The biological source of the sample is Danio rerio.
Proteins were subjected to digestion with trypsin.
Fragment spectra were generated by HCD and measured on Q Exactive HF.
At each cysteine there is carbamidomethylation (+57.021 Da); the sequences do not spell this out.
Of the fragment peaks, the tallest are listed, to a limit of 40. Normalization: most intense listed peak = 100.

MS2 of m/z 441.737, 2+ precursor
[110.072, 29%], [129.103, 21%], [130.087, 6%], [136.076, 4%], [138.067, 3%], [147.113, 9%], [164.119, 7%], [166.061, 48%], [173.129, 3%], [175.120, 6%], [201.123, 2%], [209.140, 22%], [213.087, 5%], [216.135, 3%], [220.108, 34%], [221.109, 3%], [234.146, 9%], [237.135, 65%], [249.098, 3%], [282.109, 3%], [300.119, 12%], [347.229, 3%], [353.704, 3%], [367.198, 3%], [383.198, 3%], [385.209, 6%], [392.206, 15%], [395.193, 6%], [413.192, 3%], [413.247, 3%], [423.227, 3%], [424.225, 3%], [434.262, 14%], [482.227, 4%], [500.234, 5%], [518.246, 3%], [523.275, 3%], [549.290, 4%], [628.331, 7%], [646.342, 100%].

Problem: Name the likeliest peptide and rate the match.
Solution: VHPDSLSK
Certainty: high

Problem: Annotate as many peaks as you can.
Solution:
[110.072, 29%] immonium H, [129.103, 21%] y1-H2O, [130.087, 6%] y1-NH3, [136.076, 4%] ?, [138.067, 3%] ?, [147.113, 9%] y1, [164.119, 7%] ?, [166.061, 48%] ?, [173.129, 3%] internal SL-CO, [175.120, 6%] ?, [201.123, 2%] internal SL, [209.140, 22%] a2, [213.087, 5%] internal PD, [216.135, 3%] y2-H2O, [220.108, 34%] ?, [221.109, 3%] ?, [234.146, 9%] y2, [237.135, 65%] b2, [249.098, 3%] ?, [282.109, 3%] internal PDS-H2O, [300.119, 12%] internal PDS, [347.229, 3%] y3, [353.704, 3%] ?, [367.198, 3%] ?, [383.198, 3%] y7-H2O++, [385.209, 6%] ?, [392.206, 15%] y7++, [395.193, 6%] ?, [413.192, 3%] ?, [413.247, 3%] ?, [423.227, 3%] ?, [424.225, 3%] ?, [434.262, 14%] y4, [482.227, 4%] ?, [500.234, 5%] internal PDSLS, [518.246, 3%] ?, [523.275, 3%] ?, [549.290, 4%] y5, [628.331, 7%] y6-H2O, [646.342, 100%] y6.

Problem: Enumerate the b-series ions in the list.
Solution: b2.